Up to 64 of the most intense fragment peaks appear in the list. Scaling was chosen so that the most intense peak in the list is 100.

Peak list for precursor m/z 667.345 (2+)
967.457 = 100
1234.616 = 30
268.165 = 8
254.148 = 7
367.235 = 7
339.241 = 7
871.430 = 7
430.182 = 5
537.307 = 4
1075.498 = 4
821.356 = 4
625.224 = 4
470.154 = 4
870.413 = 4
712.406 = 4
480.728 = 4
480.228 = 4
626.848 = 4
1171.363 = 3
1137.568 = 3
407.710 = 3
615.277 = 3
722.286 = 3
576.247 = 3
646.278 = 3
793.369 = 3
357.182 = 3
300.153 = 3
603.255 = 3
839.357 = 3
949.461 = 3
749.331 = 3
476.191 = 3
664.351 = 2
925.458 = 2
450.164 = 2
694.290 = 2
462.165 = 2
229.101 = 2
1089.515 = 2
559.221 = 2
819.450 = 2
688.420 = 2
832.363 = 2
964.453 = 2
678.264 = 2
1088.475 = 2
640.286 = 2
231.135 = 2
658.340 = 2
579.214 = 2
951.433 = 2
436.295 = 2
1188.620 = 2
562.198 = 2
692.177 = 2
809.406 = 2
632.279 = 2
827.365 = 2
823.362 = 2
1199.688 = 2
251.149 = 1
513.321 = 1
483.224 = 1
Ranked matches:
* VPGLPMSDQYVK 99%
PTMs: none | Theoretical neutral mass: 1332.6748 Da | Organism: Homo sapiens | Order taken from the database: M6-D8, Y10-K12
Ion assignments:
967.457 = 100 <y8+>
1234.616 = 30 <y11+>
268.165 = 8 <int PGL>
254.148 = 7 <b3+>
367.235 = 7 <b4+>
339.241 = 7 <a4+>
871.430 = 7 <?>
430.182 = 5 <?>
537.307 = 4 <y4+>
1075.498 = 4 <?>
821.356 = 4 <?>
625.224 = 4 <?>
470.154 = 4 <?>
870.413 = 4 <y7+>
712.406 = 4 <?>
480.728 = 4 <?>
480.228 = 4 <?>
626.848 = 4 <?>
1171.363 = 3 <?>
1137.568 = 3 <y10+>
407.710 = 3 <?>
615.277 = 3 <?>
722.286 = 3 <int PMSDQY>
576.247 = 3 <?>
646.278 = 3 <?>
793.369 = 3 <?>
357.182 = 3 <?>
300.153 = 3 <?>
603.255 = 3 <?>
839.357 = 3 <?>
949.461 = 3 <y8-H2O+>
749.331 = 3 <?>
476.191 = 3 <?>
664.351 = 2 <b7-H2O+>
925.458 = 2 <b9+>
450.164 = 2 <?>
694.290 = 2 <?>
462.165 = 2 <int MSDQ>
229.101 = 2 <int PM>
1089.515 = 2 <?>
559.221 = 2 <int PMSDQ>
819.450 = 2 <?>
688.420 = 2 <?>
832.363 = 2 <?>
964.453 = 2 <?>
678.264 = 2 <?>
1088.475 = 2 <?>
640.286 = 2 <?>
231.135 = 2 <?>
658.340 = 2 <precursor-H2O++>
579.214 = 2 <?>
951.433 = 2 <?>
436.295 = 2 <?>
1188.620 = 2 <?>
562.198 = 2 <?>
692.177 = 2 <?>
809.406 = 2 <?>
632.279 = 2 <?>
827.365 = 2 <?>
823.362 = 2 <?>
1199.688 = 2 <?>
251.149 = 1 <?>
513.321 = 1 <?>
483.224 = 1 <?>

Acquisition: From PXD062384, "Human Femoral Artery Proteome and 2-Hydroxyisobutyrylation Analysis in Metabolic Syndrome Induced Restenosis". Source species: Homo sapiens. The sample was digested using trypsin. The peptides were measured on timsTOF Pro. Fragment peaks have been charge-reduced to 1+ wherever their charge could be determined.